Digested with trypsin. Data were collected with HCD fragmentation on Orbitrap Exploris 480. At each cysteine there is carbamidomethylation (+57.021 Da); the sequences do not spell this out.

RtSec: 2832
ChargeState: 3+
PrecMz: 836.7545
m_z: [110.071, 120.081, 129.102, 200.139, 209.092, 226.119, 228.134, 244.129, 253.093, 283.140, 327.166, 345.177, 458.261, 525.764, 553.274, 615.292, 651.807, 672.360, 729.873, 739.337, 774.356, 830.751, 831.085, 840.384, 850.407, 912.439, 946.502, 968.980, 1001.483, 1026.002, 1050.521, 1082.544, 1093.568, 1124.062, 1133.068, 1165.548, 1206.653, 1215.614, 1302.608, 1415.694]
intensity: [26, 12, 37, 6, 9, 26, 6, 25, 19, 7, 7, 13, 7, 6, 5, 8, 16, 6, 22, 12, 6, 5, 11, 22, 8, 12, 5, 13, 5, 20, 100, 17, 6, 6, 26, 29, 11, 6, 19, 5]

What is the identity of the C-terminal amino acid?
That is arginine (R).

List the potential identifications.
  DKTLNINFFIHDPITGEQYSR (0.99)

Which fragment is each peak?
553.274 = y4, 739.337 = y6, 840.384 = y7, 1050.521 = y9, 525.764 = y9++, 1165.548 = y10, 1302.608 = y11, 651.807 = y11++, 1415.694 = y12, 912.439 = y15++, 968.980 = y16++, 1026.002 = y17++, 1082.544 = y18++, 1133.068 = y19++, 244.129 = b2, 345.177 = b3, 458.261 = b4, 946.502 = b8, 1093.568 = b9, 1206.653 = b10, 672.360 = b11++, 729.873 = b12++, 1124.062 = b19++, 226.119 = b2-H2O, 327.166 = b3-H2O, 830.751 = p-H2O+++, 831.085 = p-NH3+++, 200.139 = internal-LN-CO, 228.134 = internal-LN, 253.093 = internal-HD, 110.071 = imm(H), 120.081 = imm(F)

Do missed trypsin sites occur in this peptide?
1 in total, after K2.

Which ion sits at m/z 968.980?
Ion: y16++. m/z: 968.980. Corresponds to the last 16 residues (INFFIHDPITGEQYSR), charge 2+.

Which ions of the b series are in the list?
b2, b3, b4, b8, b9, b10, b11, b12 and b19.